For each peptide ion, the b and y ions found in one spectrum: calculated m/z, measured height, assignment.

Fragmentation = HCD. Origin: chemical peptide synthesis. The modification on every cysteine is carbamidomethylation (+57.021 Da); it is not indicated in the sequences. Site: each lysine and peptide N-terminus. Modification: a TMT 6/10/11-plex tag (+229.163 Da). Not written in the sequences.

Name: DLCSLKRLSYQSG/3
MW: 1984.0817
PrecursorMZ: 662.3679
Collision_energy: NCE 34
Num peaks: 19
163.071 36 y2
291.130 12 y3
345.197 100 b1
454.193 3 y4
458.281 18 b2
584.338 7 y8 2+
588.347 51 b6 2+
618.312 18 b3
640.880 10 y9 2+
666.397 9 b7 2+
684.396 16 y10 2+
705.344 24 b4
764.411 19 y11 2+
766.455 6 b9 2+
818.428 5 b5
820.953 82 y12 2+
847.987 8 b10 2+
912.016 6 b11 2+
1167.668 7 y8

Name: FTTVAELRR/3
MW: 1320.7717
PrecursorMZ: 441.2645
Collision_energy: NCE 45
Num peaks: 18
166.114 3 y2 2+
175.119 100 y1
222.656 30 y3 2+
322.696 3 y5 2+
331.220 3 y2
372.230 4 y6 2+
377.239 55 b1
422.754 4 y7 2+
444.304 7 y3
473.277 4 y8 2+
478.286 54 b2
573.347 3 y4
579.334 42 b3
644.384 7 y5
678.402 11 b4
743.452 3 y6
749.440 5 b5
878.482 2 b6

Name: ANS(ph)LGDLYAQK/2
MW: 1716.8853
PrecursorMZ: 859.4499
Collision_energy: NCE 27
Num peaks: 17
301.207 46 b1
376.276 71 y1
415.250 43 b2
504.334 44 y2
575.371 58 y3
582.249 6 b3
738.435 46 y4
752.354 17 b5
867.381 100 b6
966.546 18 y6
980.465 24 b7
1023.567 59 y7
1136.651 48 y8
1143.528 17 b8
1214.566 11 b9
1303.650 6 y9
1342.624 9 b10

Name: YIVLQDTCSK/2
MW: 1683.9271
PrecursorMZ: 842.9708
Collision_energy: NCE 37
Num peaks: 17
376.276 22 y1
393.234 100 b1
463.308 22 y2
506.318 89 b2
605.386 69 b3
623.338 22 y3
718.470 29 b4
724.386 52 y4
839.413 28 y5
846.529 12 b5
961.556 26 b6
967.472 26 y6
1080.556 33 y7
1179.624 23 y8
1222.634 3 b8
1292.708 12 y9
1309.666 1 b9

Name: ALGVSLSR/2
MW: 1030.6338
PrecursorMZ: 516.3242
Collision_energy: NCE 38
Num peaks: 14
175.119 85 y1
262.151 8 y2
301.207 51 b1
375.235 4 y3
414.291 22 b2
462.267 10 y4
471.313 40 b3
561.336 6 y5
570.381 56 b4
618.357 36 y6
657.413 100 b5
731.441 45 y7
770.497 31 b6
857.529 30 b7

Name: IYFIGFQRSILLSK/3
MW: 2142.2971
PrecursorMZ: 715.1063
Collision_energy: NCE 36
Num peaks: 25
343.254 76 b1
376.276 40 y1
463.308 46 y2
506.318 30 b2
523.350 6 y7 2+
576.392 45 y3
587.379 4 y8 2+
627.863 17 b8 2+
653.386 30 b3
671.379 7 b9 2+
689.476 44 y4
727.922 6 b10 2+
745.966 15 y11 2+
766.470 27 b4
784.464 13 b11 2+
802.560 13 y5
819.501 28 y12 2+
823.492 29 b5
841.006 11 b12 2+
884.522 8 b13 2+
889.592 31 y6
901.032 100 y13 2+
970.560 22 b6
1098.619 9 b7
1377.842 4 y10

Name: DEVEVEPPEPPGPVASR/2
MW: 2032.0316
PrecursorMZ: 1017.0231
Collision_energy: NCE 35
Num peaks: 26
175.119 10 y1
262.151 3 y2
333.188 3 y3
345.197 37 b1
390.722 3 y8 2+
474.240 52 b2
529.309 5 y5
552.296 5 y11 2+
573.308 27 b3
586.331 5 y6
666.351 4 y13 2+
683.383 7 y7
702.351 68 b4
780.436 100 y8
801.419 34 b5
909.479 2 y9
930.462 57 b6
1006.532 6 y10
1027.515 4 b7
1103.584 58 y11
1232.627 8 y12
1253.610 7 b9
1331.695 6 y13
1460.738 5 y14
1559.806 3 y15
1688.849 2 y16

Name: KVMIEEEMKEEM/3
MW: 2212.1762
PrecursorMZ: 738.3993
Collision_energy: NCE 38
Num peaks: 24
150.058 10 y1
294.218 28 b1 2+
343.752 52 b2 2+
409.272 100 b3 2+
465.814 31 b4 2+
530.335 60 b5 2+
587.428 18 b1
594.857 35 b6 2+
659.378 44 b7 2+
686.497 12 b2
724.898 10 b8 2+
765.401 19 y4
817.537 15 b3
896.442 19 y5
903.527 4 b9 2+
930.621 7 b4
1025.484 12 y6
1032.570 3 b11 2+
1059.664 8 b5
1154.527 11 y7
1188.706 5 b6
1283.570 12 y8
1317.749 11 b7
1396.654 7 y9

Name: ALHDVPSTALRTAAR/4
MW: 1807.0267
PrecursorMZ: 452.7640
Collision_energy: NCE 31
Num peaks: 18
175.119 5 y1
276.179 21 b3 2+
301.207 4 b1
333.692 77 b4 2+
348.537 9 y10 3+
383.226 7 b5 2+
414.291 19 b2
418.241 2 y4
430.259 3 y8 2+
465.588 1 y13 3+
473.775 12 y9 2+
503.283 1 y14 3+
522.301 100 y10 2+
551.350 2 b3
571.836 16 y11 2+
629.349 15 y12 2+
666.377 11 b4
765.446 3 b5

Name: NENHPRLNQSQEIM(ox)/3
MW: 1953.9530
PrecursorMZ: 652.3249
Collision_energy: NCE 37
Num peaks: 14
166.053 100 y1
279.137 27 y2
344.213 8 b1
362.682 8 b4 2+
473.256 12 b2
489.259 8 b6 2+
587.299 15 b3
602.823 12 b8 2+
666.852 19 b9 2+
710.368 19 b10 2+
724.358 15 b4
774.397 38 b11 2+
838.919 81 b12 2+
895.461 4 b13 2+

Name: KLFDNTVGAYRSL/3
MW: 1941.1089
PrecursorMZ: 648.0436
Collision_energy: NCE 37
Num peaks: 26
132.102 5 y1
219.134 9 y2
294.218 29 b1 2+
350.760 24 b2 2+
375.235 4 y3
424.294 17 b3 2+
481.807 100 b4 2+
538.298 4 y4
538.829 28 b5 2+
587.428 5 b1
589.353 32 b6 2+
609.336 3 y5
638.887 10 b7 2+
666.357 25 y6
667.398 25 b8 2+
700.512 1 b2
702.916 13 b9 2+
765.425 10 y7
784.448 3 b10 2+
866.473 6 y8
980.516 20 y9
1076.651 1 b5
1095.543 5 y10
1177.698 1 b6
1242.611 3 y11
1355.695 2 y12